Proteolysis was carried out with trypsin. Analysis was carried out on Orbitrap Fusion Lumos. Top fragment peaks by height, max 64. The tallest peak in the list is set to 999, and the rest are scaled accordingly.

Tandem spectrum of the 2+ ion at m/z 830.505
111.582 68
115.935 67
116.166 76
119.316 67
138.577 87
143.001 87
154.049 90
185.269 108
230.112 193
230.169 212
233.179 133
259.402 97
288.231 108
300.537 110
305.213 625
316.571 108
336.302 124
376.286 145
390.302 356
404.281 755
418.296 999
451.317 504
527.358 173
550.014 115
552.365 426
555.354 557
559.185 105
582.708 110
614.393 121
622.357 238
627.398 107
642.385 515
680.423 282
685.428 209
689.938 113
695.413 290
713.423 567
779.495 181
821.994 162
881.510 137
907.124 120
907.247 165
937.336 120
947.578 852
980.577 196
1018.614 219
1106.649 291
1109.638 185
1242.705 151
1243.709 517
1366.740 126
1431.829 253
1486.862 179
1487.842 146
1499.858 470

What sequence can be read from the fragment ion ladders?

Precursor record: m/z 830.505 | charge 2+ | neutral mass 1658.995 Da.

The y series is read from the C-terminus and starts from water plus a proton (19.018):
y1 451.317: +432.299 = K(+304.21)
y2 552.365: +101.048 = T
y3 680.423: +128.058 = Q
y4 779.495: +99.072 = V
y6 947.578: +168.083 = a gap, perhaps A + P
y7 1018.614: +71.036 = A
y9 1242.705: +224.091 = a gap, perhaps H + S
MH+ minus the last y ion: 417.30 = L/I with the terminal +304.21

For the b series, read from the N-terminus and start from a proton (1.007):
b1 418.296: +417.289 = L/I with the terminal +304.21
b2 555.354: +137.058 = H
b3 642.385: +87.031 = S
b4 713.423: +71.038 = A
b6 881.510: +168.087 = a gap, perhaps A + P
b7 980.577: +99.067 = V
The gap from the last b ion to the whole peptide (MH+, less water) is 661.42, which corresponds to residues not identified by this step

What the steps support is [TMTpro]-LHSA{168.087}VQTK[TMTpro]; they leave the rest open. L stands for leucine or isoleucine, which have the same mass.

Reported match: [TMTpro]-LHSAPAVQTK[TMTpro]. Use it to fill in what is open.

- PA: calculated 168.090, observed 168.087
Whole peptide: calculated 1658.996 Da, measured 1658.995.

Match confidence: secure
Annotation: 230.11 internal QT, 305.21 cleaved tag, 390.30 a1+, 418.30 b1+, 451.32 y1+, 527.36 a2+, 552.37 y2+, 555.35 b2+, 614.39 a3+, 642.39 b3+, 680.42 y3+, 685.43 a4+, 695.41 b4-H2O+, 713.42 b4+, 779.50 y4+, 821.99 precursor-NH3++, 881.51 b6+, 947.58 y6+, 980.58 b7+, 1018.61 y7+, 1242.71 y9+